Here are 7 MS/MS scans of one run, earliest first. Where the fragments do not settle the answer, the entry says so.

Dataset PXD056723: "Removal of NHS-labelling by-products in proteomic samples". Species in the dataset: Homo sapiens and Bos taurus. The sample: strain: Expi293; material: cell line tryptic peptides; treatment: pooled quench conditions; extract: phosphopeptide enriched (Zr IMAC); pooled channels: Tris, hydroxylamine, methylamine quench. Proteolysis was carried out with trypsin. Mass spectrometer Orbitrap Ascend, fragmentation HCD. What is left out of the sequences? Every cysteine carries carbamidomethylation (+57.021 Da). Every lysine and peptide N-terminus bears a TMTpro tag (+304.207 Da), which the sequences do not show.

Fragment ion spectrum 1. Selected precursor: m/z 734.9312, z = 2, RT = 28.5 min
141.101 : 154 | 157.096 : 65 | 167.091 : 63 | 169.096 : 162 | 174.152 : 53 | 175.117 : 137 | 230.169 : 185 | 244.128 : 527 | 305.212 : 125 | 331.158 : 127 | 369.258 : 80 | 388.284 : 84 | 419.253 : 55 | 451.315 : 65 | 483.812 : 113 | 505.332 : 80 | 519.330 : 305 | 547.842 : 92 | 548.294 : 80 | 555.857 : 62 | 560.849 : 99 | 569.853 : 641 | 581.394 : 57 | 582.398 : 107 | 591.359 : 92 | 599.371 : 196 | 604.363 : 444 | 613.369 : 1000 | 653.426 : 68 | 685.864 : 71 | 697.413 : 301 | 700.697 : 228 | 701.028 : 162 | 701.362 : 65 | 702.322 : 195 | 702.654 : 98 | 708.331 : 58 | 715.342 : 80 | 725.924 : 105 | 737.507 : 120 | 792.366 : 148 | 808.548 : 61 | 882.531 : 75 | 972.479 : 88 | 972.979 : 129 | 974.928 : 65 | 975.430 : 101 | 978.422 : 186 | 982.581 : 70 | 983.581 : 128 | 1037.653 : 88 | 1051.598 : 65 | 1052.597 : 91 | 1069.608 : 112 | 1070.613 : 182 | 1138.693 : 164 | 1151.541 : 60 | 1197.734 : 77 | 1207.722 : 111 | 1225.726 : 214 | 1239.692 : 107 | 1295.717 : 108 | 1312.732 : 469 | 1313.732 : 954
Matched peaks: 244.128 -> y3 +PAG; 331.158 -> y4 +S; 737.507 -> b1 +K; 808.548 -> b2 +A; 1037.653 -> b5 +GTA; 519.330 -> b5(2+); 1138.693 -> b6 +T; 569.853 -> b6(2+); 1225.726 -> b7 +S; 613.369 -> b7(2+); 697.413 -> b9(2+) +PA; 560.849 -> b6-H2O(2+); 1207.722 -> b7-H2O; 604.363 -> b7-H2O(2+); 1197.734 -> a7; 725.924 -> prec-H2O(2+); 141.101 -> PA-CO internal; 169.096 -> PA internal; 305.212 -> whole tag
Top candidate: KAGTATSPAG
Probability correct: 99%
Next best: none
PTMs: only the fixed ones
Monoisotopic mass: 1467.8542 Da
Termini: one end was not made by the enzyme
Stretches of unproven order: G3-A5, P8-A9

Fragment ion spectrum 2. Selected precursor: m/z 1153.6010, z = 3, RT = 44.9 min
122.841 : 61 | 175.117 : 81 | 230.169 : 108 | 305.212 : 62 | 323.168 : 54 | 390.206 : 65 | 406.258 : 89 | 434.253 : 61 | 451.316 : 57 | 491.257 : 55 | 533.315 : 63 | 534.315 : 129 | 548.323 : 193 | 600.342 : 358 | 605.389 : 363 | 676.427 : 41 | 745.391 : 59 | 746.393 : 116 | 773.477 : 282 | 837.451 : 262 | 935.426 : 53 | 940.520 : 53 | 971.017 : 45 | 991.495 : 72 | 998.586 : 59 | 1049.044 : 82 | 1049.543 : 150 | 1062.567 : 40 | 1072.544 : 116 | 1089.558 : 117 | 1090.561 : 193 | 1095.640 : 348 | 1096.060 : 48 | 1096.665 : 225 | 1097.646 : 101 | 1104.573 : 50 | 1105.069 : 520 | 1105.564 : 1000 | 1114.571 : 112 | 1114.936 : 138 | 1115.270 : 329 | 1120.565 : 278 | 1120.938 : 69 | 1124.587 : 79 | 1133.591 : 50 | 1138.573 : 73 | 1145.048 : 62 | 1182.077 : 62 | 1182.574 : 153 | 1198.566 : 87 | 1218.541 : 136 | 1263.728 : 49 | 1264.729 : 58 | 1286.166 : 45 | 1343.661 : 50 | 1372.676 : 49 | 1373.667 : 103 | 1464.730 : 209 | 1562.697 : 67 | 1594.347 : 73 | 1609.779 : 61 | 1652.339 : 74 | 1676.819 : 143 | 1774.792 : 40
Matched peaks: 451.316 -> y1 +K; 605.389 -> y3 +PG; 676.427 -> y4 +A; 773.477 -> y5 +P; 998.586 -> y7 +PQ; 1095.640 -> y8 +P; 548.323 -> y8(2+); 1263.728 -> y10 +PA; 434.253 -> b1 +E; 1198.566 -> b9; 971.017 -> b13(2+); 1182.077 -> b17(2+); 1049.044 -> b15-H3PO4(2+); 406.258 -> a1; 323.168 -> PPQ internal; 491.257 -> PAPPQ internal; 305.212 -> whole tag; 1049.543 -> b15-H3PO4(2+)+i; 1182.574 -> b17(2+)+i; 1264.729 -> y10+i
Top candidate: ETTSGTSTEPVKNSS[Phospho]PAPPQPAPGK isolated at M+1
Probability correct: 65%
Next best: ETTSGTSTEPVKNS[Phospho]SPAPPQPAPGK isolated at M+1, 15%

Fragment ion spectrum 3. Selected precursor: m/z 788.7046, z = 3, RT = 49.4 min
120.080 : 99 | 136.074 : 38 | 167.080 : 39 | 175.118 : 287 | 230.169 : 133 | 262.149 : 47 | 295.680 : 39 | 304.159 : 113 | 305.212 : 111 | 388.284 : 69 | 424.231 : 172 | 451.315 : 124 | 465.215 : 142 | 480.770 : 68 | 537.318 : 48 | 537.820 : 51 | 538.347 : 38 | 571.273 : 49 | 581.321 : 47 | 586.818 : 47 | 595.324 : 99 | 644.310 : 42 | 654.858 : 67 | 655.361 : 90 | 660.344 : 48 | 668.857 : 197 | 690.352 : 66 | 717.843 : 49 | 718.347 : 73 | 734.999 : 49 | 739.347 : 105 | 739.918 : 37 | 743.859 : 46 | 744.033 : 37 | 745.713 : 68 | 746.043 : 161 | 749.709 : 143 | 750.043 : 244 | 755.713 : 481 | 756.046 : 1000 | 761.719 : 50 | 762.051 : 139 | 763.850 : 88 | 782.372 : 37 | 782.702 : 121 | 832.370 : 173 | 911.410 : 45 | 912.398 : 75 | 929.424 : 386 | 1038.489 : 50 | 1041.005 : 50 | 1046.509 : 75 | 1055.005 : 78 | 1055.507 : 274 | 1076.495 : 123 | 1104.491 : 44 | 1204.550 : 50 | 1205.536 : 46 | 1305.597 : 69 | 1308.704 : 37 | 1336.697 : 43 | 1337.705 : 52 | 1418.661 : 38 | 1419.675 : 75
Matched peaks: 175.118 -> y1 +R; 304.159 -> y2 +E; 832.370 -> y7; 929.424 -> y8 +P; 465.215 -> y8(2+); 1076.495 -> y9 +F; 1204.550 -> y10 +Q; 1305.597 -> y11 +T; 295.680 -> b2(2+) +ER; 644.310 -> b8(2+); 717.843 -> b9(2+) +F; 911.410 -> y8-H2O; 912.398 -> y8-NH3; 424.231 -> b5-H3PO4(2+); 480.770 -> b6-H3PO4(2+); 571.273 -> b7-H2O(2+); 595.324 -> b8-H3PO4(2+); 1336.697 -> b9-H3PO4; 668.857 -> b9-H3PO4(2+); 755.713 -> prec-H3PO4(3+); 782.372 -> prec-H2O(3+); 782.702 -> prec-NH3(3+); 120.080 -> imm(F); 305.212 -> whole tag; 718.347 -> b9(2+)+i; 756.046 -> prec-H3PO4(3+)+i; 1337.705 -> b9-H3PO4+i
Top candidate: ERTSS[Phospho]LTQFPPSQSEER isolated at M+1
Probability correct: 65%
Next best: ERTS[Phospho]SLTQFPPSQSEER isolated at M+1, 25%; ERT[Phospho]SSLTQFPPSQSEER isolated at M+1, 10%

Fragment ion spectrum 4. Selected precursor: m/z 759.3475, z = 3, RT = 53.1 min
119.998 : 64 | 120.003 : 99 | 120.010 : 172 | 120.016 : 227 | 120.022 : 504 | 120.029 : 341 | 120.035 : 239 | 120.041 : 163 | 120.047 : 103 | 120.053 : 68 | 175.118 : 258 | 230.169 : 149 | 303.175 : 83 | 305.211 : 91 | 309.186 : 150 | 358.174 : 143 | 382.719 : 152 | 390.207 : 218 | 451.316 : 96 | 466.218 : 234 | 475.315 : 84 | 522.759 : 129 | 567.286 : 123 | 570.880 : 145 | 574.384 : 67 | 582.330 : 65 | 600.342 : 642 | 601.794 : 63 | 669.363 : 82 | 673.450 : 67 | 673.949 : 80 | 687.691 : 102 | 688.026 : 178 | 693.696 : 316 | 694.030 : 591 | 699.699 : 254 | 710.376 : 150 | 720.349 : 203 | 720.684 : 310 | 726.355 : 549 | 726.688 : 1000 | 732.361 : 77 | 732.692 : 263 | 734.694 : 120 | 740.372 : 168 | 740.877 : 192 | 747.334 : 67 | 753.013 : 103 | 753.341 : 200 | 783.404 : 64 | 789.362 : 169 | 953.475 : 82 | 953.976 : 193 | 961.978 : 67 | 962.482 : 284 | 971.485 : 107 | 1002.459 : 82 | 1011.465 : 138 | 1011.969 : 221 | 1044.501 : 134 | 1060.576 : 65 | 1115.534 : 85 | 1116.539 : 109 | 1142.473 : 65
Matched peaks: 175.118 -> y1 +R; 303.175 -> y2 +Q; 390.207 -> y3 +S; 600.342 -> y5 +PI; 1142.473 -> y10; 358.174 -> b3(2+) +SRS[Phospho]; 567.286 -> b7(2+); 582.330 -> y5-H2O; 669.363 -> y6-H3PO4; 783.404 -> y7-H3PO4; 1115.534 -> y11-H3PO4; 309.186 -> b3-H3PO4(2+); 382.719 -> b4-H3PO4(2+); 466.218 -> b5-H2O(2+); 522.759 -> b6-H2O(2+); 1116.539 -> b7-NH3; 601.794 -> b8-H2O(2+); 789.362 -> b12-H3PO4(2+); 726.355 -> prec-H3PO4(3+); 753.013 -> prec-H2O(3+); 753.341 -> prec-NH3(3+); 305.211 -> whole tag; 726.688 -> prec-H3PO4(3+)+i
Top candidate: SRS[Phospho]FSLASSSNS[Phospho]PISQR isolated at M+1
Probability correct: 50%
Next best: S[Phospho]RSFSLASSSNS[Phospho]PISQR isolated at M+1, 45%

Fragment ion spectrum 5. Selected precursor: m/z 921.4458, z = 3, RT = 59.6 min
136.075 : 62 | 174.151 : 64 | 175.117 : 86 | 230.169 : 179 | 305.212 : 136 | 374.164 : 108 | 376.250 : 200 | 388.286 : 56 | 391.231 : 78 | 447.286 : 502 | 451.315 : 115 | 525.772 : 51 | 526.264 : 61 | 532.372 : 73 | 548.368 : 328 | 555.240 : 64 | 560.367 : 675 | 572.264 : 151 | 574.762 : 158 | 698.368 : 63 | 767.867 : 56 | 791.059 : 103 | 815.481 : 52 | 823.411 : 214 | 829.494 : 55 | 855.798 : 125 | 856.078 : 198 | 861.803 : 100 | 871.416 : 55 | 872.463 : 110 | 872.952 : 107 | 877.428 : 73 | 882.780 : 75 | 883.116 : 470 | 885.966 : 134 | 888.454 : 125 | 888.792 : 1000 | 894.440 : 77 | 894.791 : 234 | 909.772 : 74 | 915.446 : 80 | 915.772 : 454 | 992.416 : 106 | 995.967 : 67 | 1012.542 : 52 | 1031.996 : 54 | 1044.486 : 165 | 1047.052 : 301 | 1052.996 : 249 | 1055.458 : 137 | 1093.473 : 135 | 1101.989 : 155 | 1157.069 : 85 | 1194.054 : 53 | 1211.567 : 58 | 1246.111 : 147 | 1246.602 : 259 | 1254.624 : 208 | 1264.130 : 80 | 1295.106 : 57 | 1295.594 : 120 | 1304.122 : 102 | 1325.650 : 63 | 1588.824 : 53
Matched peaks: 374.164 -> y4; 572.264 -> y6 +PT; 992.416 -> y9 +PRS[Phospho]; 574.762 -> y10(2+) +R; 1101.989 -> y19(2+); 1194.054 -> y21(2+) +AI; 376.250 -> b1 +A; 447.286 -> b2 +A; 560.367 -> b3 +I; 885.966 -> b13(2+); 1012.542 -> b15(2+) +PR; 555.240 -> y6-NH3; 894.440 -> y9-H3PO4; 525.772 -> y10-H3PO4(2+); 1052.996 -> y19-H3PO4(2+); 1093.473 -> y19-NH3(2+); 1047.052 -> b16-H3PO4(2+); 532.372 -> a3; 888.792 -> prec-H3PO4(3+); 915.446 -> prec-H2O(3+); 915.772 -> prec-NH3(3+); 391.231 -> PPPV internal; 136.075 -> imm(Y); 305.212 -> whole tag
Top candidate: AAIPPPVYEEQDRPRS[Phospho]PTGPSN
Probability correct: 90%
Next best: none
PTMs: phosphorylation on S16
Monoisotopic mass: 2761.3397 Da
Termini: one end was not made by the enzyme
Stretches of unproven order: P4-D12, P14-R15, P17-T18, G19-N22

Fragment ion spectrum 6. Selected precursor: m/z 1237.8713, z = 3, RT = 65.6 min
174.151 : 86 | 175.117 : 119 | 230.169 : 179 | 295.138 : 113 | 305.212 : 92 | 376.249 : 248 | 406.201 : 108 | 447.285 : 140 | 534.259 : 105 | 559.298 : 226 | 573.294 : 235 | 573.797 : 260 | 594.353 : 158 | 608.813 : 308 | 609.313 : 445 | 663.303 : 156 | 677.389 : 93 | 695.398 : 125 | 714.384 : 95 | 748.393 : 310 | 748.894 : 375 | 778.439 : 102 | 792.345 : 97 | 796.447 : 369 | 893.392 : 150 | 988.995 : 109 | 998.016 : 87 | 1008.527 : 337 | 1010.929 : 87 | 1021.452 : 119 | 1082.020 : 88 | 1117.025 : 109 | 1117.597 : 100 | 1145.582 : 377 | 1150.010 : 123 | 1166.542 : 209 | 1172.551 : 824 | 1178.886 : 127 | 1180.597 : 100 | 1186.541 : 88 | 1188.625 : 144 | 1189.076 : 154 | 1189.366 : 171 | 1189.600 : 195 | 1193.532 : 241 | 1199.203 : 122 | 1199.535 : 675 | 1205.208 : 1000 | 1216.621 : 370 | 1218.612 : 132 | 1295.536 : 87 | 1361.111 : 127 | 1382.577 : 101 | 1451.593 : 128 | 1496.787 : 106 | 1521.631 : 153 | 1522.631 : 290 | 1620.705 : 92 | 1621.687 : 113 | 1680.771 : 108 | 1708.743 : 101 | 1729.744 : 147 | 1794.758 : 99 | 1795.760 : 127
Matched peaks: 175.117 -> y1 +R; 406.201 -> y4 +GSS; 534.259 -> y5 +Q; 663.303 -> y6 +E; 792.345 -> y7 +E; 893.392 -> y8 +T; 1021.452 -> y9 +Q; 376.249 -> b1 +A; 447.285 -> b2 +A; 594.353 -> b3 +F; 695.398 -> b4 +T; 796.447 -> b5 +T; 1008.527 -> b7 +PD; 1145.582 -> b8 +H; 573.294 -> b8(2+); 1216.621 -> b9 +A; 608.813 -> b9(2+); 1082.020 -> b18(2+); 1521.631 -> y15-H3PO4; 1620.705 -> y16-H3PO4; 1794.758 -> y18-H3PO4; 677.389 -> b4-H2O; 778.439 -> b5-H2O; 748.393 -> b12-H3PO4(2+); 1117.025 -> b19-NH3(2+); 1188.625 -> a9; 305.212 -> whole tag; 573.797 -> b8(2+)+i; 609.313 -> b9(2+)+i; 748.894 -> b12-H3PO4(2+)+i; 1522.631 -> y15-H3PO4+i; 1795.760 -> y18-H3PO4+i
Top candidate: AAFTTPDHAPLS[Phospho]PQSSVASSGS[Phospho]EQTEEQGSSR isolated at M+1
Probability correct: 35%
Next best: AAFTTPDHAPLS[Phospho]PQSSVASS[Phospho]GSEQTEEQGSSR isolated at M+1, 30%; AAFTTPDHAPLS[Phospho]PQSSVAS[Phospho]SGSEQTEEQGSSR isolated at M+1, 20%

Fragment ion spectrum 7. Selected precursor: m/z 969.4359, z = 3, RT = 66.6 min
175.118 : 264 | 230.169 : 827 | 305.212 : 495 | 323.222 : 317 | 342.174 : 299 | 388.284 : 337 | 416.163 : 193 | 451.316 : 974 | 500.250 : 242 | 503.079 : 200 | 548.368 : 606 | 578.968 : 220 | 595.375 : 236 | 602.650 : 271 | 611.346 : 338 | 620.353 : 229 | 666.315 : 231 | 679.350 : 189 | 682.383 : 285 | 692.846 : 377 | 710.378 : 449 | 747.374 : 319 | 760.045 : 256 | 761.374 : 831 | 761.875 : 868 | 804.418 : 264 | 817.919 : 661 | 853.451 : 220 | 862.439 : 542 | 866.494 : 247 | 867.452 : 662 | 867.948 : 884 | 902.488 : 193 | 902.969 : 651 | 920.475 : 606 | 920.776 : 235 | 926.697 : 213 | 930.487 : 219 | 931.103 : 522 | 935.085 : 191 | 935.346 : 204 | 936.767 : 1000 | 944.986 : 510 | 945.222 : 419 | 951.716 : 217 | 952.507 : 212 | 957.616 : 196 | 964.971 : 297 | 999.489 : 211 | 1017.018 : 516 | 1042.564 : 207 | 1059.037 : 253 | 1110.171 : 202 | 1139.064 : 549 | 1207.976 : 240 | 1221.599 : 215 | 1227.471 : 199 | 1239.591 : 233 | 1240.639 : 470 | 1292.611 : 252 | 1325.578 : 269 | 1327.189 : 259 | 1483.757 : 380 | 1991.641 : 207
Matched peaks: 666.315 -> b4; 862.439 -> b6 +PV; 999.489 -> b7 +H; 500.250 -> b7(2+); 692.846 -> b11(2+); 761.374 -> b12(2+) +H; 817.919 -> b13(2+) +L; 867.452 -> b14(2+) +V; 902.969 -> b15(2+) +A; 952.507 -> b16(2+) +V; 1017.018 -> b17(2+) +E; 1139.064 -> b19(2+) +ED; 936.767 -> prec-H3PO4(3+); 305.212 -> whole tag; 761.875 -> b12(2+)+i; 867.948 -> b14(2+)+i
Top candidate: CGSGPVHISGQHLVAVEEDAES[Phospho]ED
Probability correct: 80%
Next best: none